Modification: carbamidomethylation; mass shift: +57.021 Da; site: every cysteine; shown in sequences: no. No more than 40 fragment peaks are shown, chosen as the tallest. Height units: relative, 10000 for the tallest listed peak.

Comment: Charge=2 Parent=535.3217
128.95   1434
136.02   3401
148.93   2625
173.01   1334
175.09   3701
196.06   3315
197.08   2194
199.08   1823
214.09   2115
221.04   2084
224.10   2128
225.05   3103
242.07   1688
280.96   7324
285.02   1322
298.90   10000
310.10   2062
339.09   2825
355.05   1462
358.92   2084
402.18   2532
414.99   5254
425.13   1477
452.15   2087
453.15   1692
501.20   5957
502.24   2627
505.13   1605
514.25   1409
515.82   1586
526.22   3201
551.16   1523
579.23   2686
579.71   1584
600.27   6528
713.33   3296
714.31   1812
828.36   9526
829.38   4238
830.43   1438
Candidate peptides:
  QLDLVVINR [0.99]
Modified residues: none; Calculated mass: 1068.6291 Da; Protein match: Na-Ca exchanger/integrin-beta4 (Tery_0666, Q118G9); Taxon: Trichodesmium erythraeum; Observed mass: 1068.629 Da; Order not shown by the fragments: Q1-L2, I7-N8
Annotated peaks: 175.09: y1 | 214.09: a2 | 224.10: b2-H2O | 225.05: b2-NH3 | 242.07: b2 | 339.09: b3-H2O | 402.18: y3 | 414.99: y7^2 | 452.15: b4-H2O | 501.20: y4 | 502.24: y4 iso1 | 526.22: parent-H2O^2 | 551.16: b5-H2O | 600.27: y5 | 713.33: y6 | 714.31: y6 iso1 | 828.36: y7 | 829.38: y7 iso1

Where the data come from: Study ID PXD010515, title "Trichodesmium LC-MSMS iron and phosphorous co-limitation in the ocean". The sample analysed here came from Trichodesmium erythraeum IMS101. The sample: strain: IMS101. For digestion, trypsin was used. Run on Orbitrap Fusion. MS2 resolution: low (0.5 m/z tolerance).